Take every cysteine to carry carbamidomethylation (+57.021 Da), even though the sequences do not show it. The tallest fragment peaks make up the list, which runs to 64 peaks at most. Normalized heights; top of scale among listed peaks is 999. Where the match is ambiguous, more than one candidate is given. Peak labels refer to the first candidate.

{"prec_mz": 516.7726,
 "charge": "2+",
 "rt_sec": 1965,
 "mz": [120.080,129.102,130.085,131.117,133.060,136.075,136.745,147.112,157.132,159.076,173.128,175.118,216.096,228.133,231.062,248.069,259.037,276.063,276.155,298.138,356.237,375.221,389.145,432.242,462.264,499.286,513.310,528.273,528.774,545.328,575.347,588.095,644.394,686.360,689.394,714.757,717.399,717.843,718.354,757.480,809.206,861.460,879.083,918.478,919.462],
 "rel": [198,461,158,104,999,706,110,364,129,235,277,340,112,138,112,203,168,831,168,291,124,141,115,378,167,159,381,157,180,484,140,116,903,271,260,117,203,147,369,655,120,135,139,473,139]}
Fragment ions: y1 +K = 147.112 | y2 +E = 276.155 | y3 +V = 375.221 | y4 +G = 432.242 | y5 +I = 545.328 | y6 +V = 644.394 | y7 +I = 757.480 | b2 +DC = 276.063 | b3 +I = 389.145 | y1-18 = 129.102 | y1-17 = 130.085 | a2 = 248.069
Top candidate: DCIVIGVEK
Est. probability: 0.99
PTMs: only the fixed ones
Elemental formula: C44H77N11O15S
Calculated mass: 1031.5321 Da
Error: -1.4 ppm
Bond coverage: 7 of 8
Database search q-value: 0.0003
Protein match: Proteasome subunit alpha type-7 (pas-4, Q95005)
Organism: Caenorhabditis elegans

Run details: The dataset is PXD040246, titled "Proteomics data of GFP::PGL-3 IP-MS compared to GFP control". The sample was prepared from Caenorhabditis elegans. Recorded for this sample: material: embryos; treatment: heat stress (26 °C); extract: GFP-Trap immunoprecipitation. Protein digestion was performed with trypsin. Measured on Orbitrap Exploris 480 (HCD).